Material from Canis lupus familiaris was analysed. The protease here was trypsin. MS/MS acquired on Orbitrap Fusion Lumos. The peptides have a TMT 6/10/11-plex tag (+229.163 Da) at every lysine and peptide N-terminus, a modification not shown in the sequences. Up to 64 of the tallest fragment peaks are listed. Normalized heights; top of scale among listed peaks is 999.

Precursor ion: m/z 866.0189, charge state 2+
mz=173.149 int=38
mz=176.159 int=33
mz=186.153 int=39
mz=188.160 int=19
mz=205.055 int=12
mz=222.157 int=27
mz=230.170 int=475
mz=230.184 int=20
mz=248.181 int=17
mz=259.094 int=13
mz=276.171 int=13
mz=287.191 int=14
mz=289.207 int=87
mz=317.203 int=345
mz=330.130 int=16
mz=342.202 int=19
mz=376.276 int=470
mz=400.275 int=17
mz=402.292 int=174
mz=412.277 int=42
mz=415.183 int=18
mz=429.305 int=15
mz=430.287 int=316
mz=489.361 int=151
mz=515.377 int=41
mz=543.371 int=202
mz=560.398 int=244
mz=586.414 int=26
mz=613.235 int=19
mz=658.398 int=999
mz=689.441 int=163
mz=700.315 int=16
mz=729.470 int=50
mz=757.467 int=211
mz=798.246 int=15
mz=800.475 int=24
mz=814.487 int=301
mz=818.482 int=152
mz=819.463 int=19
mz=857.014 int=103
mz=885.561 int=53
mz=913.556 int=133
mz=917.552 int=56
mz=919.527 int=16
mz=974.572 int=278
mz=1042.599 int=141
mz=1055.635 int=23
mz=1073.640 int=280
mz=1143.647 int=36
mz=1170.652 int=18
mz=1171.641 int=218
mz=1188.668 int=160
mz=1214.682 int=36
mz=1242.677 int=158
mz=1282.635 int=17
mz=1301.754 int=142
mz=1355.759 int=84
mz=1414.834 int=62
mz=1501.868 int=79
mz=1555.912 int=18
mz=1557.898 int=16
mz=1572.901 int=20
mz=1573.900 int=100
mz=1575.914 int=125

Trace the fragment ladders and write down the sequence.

With m/z 866.0189 and charge 2+, the precursor has a neutral mass of 1730.023 Da.

Starting from water plus a proton (19.018), the y series reads from the C-terminus:
y1 376.276: +357.258 = K(+229.16)
y2 489.361: +113.085 = L/I
y3 560.398: +71.037 = A
y4 689.441: +129.043 = E
y5 818.482: +129.041 = E
y6 917.552: +99.070 = V
y7 974.572: +57.020 = G
y8 1073.640: +99.068 = V
y9 1188.668: +115.028 = D
y10 1301.754: +113.086 = L/I
y11 1414.834: +113.080 = L/I
Step from the final y ion to the whole peptide (MH+): 316.20 = S with the terminal +229.16

b series, reading in from the N-terminus, initial value a proton (1.007):
b1 317.203: +316.196 = S with the terminal +229.16
b2 430.287: +113.084 = L/I
b3 543.371: +113.084 = L/I
b4 658.398: +115.027 = D
b5 757.467: +99.069 = V
b6 814.487: +57.020 = G
b7 913.556: +99.069 = V
b8 1042.599: +129.043 = E
b9 1171.641: +129.042 = E
b10 1242.677: +71.036 = A
b11 1355.759: +113.082 = L/I
Taking water and the last b ion from MH+ leaves 357.26 = K(+229.16)

We match the spectrum to SILDVGVEEAIK, calculated mass 1730.023 Da. Caveat: nothing in these steps tells L from I.

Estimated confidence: 99%
Ion assignments: {"intact tag": 230.170, "EE internal": 259.094, "a1": 289.207, "b1": 317.203, "EEA internal": 330.130, "ILD internal": 342.202, "y1": 376.276, "a2": 402.292, "b2-H2O": 412.277, "GVEE internal": 415.183, "b2": 430.287, "y2": 489.361, "a3": 515.377, "b3": 543.371, "y3": 560.398, "b4": 658.398, "y4": 689.441, "a5": 729.470, "b5": 757.467, "y5-H2O": 800.475, "b6": 814.487, "y5": 818.482, "prec-H2O++": 857.014, "a7": 885.561, "b7": 913.556, "y6": 917.552, "y7": 974.572, "b8": 1042.599, "y8-H2O": 1055.635, "y8": 1073.640, "a9": 1143.647, "y9-H2O": 1170.652, "b9": 1171.641, "y9": 1188.668, "a10": 1214.682, "b10": 1242.677, "y10": 1301.754, "b11": 1355.759, "y11": 1414.834}